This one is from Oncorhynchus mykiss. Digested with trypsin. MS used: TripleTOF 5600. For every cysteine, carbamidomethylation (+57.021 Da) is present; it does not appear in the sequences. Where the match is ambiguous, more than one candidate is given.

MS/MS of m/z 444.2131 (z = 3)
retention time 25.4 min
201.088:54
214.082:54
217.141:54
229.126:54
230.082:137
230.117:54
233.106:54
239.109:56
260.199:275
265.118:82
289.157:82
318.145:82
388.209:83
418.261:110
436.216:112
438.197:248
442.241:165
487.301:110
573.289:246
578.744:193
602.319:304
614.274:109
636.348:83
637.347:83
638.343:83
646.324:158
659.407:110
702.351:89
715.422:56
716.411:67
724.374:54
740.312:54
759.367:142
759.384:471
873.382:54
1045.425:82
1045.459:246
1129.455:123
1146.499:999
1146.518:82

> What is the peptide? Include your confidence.
1) ALTGDNGEHFNR, 0.90

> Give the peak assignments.
289.157 (y2), 573.289 (y4), 578.744 (b11²⁺), 740.312 (b8-H2O), 759.367 (y6), 873.382 (y7), 1045.459 (y9), 1129.455 (y10-NH3), 1146.499 (y10)

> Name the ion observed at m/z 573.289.
The annotation at m/z 573.289 is y4, which stands for the last 4 residues (HFNR), charge 1+.